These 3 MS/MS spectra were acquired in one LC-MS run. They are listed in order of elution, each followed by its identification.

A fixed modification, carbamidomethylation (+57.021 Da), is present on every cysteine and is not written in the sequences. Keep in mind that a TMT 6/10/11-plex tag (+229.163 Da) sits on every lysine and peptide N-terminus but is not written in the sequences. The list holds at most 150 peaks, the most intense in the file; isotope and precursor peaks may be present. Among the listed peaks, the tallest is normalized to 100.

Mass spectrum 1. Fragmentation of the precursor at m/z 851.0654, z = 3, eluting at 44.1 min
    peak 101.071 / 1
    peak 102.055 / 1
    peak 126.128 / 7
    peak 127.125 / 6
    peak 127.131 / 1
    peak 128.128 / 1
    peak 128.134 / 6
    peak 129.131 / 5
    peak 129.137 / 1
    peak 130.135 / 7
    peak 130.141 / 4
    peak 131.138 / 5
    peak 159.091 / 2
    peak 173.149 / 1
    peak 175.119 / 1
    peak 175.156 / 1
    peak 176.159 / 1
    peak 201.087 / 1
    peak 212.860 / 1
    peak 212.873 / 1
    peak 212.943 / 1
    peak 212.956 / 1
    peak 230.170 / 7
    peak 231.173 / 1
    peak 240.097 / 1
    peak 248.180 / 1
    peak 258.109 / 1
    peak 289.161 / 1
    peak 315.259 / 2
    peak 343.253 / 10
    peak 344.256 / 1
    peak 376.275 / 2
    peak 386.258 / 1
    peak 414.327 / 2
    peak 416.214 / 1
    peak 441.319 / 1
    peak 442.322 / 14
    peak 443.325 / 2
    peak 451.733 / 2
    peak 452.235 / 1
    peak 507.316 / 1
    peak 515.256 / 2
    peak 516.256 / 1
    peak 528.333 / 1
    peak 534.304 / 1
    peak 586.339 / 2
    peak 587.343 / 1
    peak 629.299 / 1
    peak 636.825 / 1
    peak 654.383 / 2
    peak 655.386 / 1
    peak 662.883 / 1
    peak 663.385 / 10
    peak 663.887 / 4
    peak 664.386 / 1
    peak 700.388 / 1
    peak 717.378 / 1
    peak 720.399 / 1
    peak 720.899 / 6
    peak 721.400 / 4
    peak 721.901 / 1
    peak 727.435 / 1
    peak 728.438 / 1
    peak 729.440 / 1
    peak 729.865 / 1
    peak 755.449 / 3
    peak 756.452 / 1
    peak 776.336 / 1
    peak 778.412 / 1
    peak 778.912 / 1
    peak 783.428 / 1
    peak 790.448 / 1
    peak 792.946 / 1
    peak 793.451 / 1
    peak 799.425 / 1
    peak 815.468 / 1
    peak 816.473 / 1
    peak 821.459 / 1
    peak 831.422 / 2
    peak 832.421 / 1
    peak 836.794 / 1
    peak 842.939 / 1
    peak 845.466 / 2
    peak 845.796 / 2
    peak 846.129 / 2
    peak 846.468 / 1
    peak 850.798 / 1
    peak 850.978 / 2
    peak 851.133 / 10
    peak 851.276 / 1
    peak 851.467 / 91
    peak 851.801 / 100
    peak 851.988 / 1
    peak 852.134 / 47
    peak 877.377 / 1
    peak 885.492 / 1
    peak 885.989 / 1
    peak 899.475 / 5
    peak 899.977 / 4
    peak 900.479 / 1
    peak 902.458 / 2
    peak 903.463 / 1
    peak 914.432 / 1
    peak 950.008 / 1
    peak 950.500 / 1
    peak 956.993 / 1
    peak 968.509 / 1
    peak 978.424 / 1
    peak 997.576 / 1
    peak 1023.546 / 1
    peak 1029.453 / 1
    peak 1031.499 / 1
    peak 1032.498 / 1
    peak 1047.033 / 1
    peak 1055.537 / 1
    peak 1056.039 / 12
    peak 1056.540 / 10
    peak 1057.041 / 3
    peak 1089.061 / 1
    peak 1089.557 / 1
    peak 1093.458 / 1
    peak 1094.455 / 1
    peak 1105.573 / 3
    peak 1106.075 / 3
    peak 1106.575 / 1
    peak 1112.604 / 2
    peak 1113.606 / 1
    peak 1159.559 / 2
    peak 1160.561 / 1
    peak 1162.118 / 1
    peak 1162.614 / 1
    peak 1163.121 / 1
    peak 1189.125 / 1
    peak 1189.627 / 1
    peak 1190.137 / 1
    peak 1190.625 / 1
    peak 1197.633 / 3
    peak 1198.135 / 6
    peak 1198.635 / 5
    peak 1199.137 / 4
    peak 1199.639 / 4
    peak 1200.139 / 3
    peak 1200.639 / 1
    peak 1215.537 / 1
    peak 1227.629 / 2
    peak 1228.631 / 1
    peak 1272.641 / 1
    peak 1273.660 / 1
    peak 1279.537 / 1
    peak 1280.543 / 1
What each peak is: 101.071 imm(Q), 102.055 imm(E), 126.128 reporter ion, 127.125 reporter ion, 127.131 reporter ion, 128.128 reporter ion, 128.134 reporter ion, 129.131 reporter ion, 129.137 reporter ion, 130.135 reporter ion, 130.141 reporter ion, 131.138 reporter ion, 159.091 imm(W), 175.119 y1, 230.170 intact tag, 231.173 intact tag isotope, 289.161 y2, 515.256 y4, 516.256 y4 isotope, 586.339 b4, 587.343 b4 isotope, 629.299 y5, 717.378 b5, 776.336 y6, 831.422 b6, 832.421 b6 isotope, 877.377 y7, 902.458 b7, 903.463 b7 isotope, 914.432 y8-CH4SO, 978.424 y8, 1029.453 y9-CH4SO, 1031.499 b8, 1032.498 b8 isotope, 1093.458 y9, 1094.455 y9 isotope, 1159.559 b9, 1160.561 b9 isotope, 1215.537 y10-CH4SO, 1272.641 b10, 1279.537 y10, 1280.543 y10 isotope
Candidate peptides: {"GLGEMNAEQLWDTTM[Oxidation]NPENR": "90%"}
Share of listed intensity explained: 15%; Bond coverage: 15 of 19; Protein: DNA gyrase subunit B (gyrB, A0A6P1ZNB8); Residues: 736-755
Probably mixed in: LVPTDIEDDKGQEFMK (3+), giving 376.275 y1, 442.322 b2, 507.316 y2, 654.383 y3, 755.449 b5, 783.428 y4, 968.509 y6, 997.576 b7, 1112.604 b8, 1227.629 b9

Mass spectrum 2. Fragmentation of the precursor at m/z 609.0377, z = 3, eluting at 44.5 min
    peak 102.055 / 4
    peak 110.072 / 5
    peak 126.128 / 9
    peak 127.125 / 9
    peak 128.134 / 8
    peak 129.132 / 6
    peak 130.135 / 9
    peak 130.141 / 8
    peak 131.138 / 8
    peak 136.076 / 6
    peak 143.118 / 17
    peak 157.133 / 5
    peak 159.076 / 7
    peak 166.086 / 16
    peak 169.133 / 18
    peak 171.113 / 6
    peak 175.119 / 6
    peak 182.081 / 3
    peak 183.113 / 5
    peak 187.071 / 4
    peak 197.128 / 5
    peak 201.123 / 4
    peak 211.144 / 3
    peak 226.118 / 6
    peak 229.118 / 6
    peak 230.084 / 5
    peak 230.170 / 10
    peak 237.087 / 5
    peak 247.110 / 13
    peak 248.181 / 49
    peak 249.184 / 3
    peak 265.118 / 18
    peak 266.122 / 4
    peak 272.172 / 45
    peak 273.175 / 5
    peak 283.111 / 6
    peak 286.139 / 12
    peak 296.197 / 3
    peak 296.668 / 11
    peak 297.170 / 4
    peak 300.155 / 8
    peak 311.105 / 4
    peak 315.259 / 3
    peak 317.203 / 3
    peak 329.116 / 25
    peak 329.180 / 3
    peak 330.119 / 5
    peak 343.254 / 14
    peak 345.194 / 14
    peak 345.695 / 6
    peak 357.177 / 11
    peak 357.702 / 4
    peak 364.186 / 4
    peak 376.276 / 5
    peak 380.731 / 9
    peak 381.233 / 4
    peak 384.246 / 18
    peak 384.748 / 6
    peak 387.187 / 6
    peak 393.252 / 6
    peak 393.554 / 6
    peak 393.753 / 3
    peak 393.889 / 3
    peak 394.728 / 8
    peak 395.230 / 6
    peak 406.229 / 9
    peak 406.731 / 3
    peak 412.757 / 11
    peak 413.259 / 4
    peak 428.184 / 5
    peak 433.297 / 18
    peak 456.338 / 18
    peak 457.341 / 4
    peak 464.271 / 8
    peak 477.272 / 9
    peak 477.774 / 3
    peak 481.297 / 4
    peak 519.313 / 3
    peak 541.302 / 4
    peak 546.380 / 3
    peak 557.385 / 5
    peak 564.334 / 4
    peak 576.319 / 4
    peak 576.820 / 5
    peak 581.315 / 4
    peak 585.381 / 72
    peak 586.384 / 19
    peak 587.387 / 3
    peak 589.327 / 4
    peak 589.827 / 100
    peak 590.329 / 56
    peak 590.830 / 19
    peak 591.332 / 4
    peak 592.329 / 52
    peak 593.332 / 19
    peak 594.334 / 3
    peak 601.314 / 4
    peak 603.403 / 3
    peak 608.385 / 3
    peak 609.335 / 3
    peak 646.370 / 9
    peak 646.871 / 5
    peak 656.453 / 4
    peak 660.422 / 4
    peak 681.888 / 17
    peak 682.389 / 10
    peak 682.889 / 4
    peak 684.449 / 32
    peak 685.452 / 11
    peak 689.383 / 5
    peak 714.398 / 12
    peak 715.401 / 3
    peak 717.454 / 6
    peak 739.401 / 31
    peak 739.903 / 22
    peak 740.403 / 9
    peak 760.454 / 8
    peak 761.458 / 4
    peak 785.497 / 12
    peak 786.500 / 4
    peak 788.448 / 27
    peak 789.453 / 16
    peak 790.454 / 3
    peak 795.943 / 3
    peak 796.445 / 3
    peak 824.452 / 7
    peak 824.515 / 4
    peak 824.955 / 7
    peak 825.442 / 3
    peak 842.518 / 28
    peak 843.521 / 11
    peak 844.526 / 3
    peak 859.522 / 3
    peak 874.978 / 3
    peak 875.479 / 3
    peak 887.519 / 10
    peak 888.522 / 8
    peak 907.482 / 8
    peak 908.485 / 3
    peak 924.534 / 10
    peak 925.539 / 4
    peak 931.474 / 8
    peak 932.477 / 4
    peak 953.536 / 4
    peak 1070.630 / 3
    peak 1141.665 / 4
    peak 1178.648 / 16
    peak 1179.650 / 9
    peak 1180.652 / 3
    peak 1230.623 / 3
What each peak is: 102.055 imm(E), 126.128 reporter ion, 127.125 reporter ion, 128.134 reporter ion, 129.132 reporter ion, 130.135 reporter ion, 130.141 reporter ion, 131.138 reporter ion, 230.170 intact tag, 376.276 y1, 433.297 y2, 546.380 y3, 601.314 b3, 603.403 y4, 660.422 y5, 714.398 b4, 715.401 b4 isotope, 924.534 b6, 925.539 b6 isotope
Candidate peptides: {"QNELPIIAGGGIGK": "90%"}
Share of listed intensity explained: 9%; Bond coverage: 8 of 13; Protein: glutamate synthase (NADPH) (DQK91_01380, A0A6P1ZLD3); Residues: 411-424

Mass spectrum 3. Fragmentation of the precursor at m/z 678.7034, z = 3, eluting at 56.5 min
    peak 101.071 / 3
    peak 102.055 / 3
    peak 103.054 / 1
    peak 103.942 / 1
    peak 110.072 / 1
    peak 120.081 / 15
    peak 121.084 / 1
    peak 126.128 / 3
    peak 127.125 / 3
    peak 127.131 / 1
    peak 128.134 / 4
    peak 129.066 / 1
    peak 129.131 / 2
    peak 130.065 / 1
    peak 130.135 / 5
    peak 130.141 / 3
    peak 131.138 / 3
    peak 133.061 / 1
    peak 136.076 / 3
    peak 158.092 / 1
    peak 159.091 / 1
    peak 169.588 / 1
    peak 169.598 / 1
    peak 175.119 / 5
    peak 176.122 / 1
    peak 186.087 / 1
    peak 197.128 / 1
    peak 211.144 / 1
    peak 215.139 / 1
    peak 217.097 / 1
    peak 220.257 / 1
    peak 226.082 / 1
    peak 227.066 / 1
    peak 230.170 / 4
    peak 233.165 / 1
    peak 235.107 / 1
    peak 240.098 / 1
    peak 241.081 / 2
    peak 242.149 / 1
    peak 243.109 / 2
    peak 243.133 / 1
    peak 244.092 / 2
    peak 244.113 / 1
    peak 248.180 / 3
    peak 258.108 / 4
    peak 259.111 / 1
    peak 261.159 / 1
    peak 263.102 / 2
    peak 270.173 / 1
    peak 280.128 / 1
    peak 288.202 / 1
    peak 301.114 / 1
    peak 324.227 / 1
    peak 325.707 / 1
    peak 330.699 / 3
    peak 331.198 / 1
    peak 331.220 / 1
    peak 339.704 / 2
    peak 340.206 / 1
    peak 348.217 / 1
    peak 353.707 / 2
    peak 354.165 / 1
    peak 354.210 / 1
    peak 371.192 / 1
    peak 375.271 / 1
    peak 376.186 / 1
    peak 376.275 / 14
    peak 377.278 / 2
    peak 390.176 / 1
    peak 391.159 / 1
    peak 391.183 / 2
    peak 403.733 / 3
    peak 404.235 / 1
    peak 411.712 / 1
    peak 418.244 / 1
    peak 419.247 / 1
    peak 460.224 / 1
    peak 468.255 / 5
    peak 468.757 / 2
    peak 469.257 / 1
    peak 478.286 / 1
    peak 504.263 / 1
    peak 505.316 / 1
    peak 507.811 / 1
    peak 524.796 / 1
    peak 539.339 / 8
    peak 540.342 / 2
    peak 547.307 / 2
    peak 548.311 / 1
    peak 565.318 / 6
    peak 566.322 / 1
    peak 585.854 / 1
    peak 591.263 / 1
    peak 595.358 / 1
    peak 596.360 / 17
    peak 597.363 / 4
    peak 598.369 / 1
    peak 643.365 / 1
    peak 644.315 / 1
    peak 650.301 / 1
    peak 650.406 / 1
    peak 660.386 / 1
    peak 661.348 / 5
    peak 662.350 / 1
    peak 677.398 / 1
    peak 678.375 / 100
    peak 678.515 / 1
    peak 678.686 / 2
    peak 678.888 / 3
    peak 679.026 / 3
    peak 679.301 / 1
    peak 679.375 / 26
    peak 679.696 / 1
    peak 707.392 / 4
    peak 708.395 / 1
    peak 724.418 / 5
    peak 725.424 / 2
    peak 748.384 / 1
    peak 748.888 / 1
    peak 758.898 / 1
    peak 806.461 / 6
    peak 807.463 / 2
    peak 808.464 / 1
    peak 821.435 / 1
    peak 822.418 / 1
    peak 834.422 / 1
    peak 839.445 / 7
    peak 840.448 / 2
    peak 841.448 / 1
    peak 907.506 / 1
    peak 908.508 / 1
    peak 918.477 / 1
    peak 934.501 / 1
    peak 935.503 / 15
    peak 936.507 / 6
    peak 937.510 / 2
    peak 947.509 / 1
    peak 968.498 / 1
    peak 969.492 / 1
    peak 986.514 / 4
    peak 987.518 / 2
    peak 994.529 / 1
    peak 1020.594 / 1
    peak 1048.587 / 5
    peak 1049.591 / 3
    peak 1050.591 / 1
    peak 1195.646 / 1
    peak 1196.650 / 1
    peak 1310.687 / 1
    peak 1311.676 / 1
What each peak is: 101.071 imm(Q), 102.055 imm(E), 120.081 imm(F), 121.084 imm(F) isotope, 126.128 reporter ion, 127.125 reporter ion, 127.131 reporter ion, 128.134 reporter ion, 129.131 reporter ion, 130.135 reporter ion, 130.141 reporter ion, 131.138 reporter ion, 136.076 imm(Y), 158.092 int QG-CO, 186.087 int QG, 215.139 int EL-CO, 217.097 int FS-H2O, 230.170 intact tag, 233.165 int LF-CO, 235.107 int FS, 240.098 int QE-H2O, 242.149 int LQ, 243.133 int EL, 244.092 int DQ, 258.108 int QE, 259.111 int QE isotope, 261.159 int LF, 263.102 int FD, 270.173 y2 2+, 301.114 int DQG, 331.220 b1, 371.192 int LQE, 376.186 int LFD, 376.275 y1, 377.278 y1 isotope, 391.159 int FDQ, 411.712 y5-NH3 2+, 478.286 b2, 539.339 y2, 540.342 y2 isotope, 547.307 b3-H2O, 548.311 b3-H2O isotope, 565.318 b3, 566.322 b3 isotope, 596.360 y3, 597.363 y3 isotope, 598.369 y3 2nd isotope, 660.386 b4-H2O, 707.392 y4-NH3, 708.395 y4-NH3 isotope, 724.418 y4, 725.424 y4 isotope, 806.461 b5, 807.463 b5 isotope, 808.464 b5 2nd isotope, 821.435 y5-H2O, 822.418 y5-NH3, 839.445 y5, 840.448 y5 isotope, 841.448 y5 2nd isotope, 907.506 a6, 908.508 a6 isotope, 918.477 b6-NH3, 935.503 b6, 936.507 b6 isotope, 937.510 b6 2nd isotope, 968.498 y6-H2O, 969.492 y6-NH3, 986.514 y6, 987.518 y6 isotope, 1020.594 a7, 1048.587 b7, 1049.591 b7 isotope, 1050.591 b7 2nd isotope, 1195.646 b8, 1196.650 b8 isotope, 1310.687 b9
Candidate peptides: {"TFSLQELFDQGYK": "99%"}
Share of listed intensity explained: 50%; Bond coverage: 11 of 12; Protein: NADPH-dependent glutamate synthase (gltA, A0ABX6NG49); Residues: 510-522

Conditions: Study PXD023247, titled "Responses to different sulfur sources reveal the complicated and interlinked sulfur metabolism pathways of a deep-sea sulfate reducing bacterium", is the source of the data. The sample was prepared from Oceanidesulfovibrio marinus. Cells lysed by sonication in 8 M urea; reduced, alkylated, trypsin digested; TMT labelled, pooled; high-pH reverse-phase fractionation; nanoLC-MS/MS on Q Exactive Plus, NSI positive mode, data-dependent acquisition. Sample conditions: run type: fraction series; strain: CS1; material: cells. The proteins were cleaved with trypsin. The measurements used Q Exactive Plus as the mass spectrometer and HCD for fragmentation.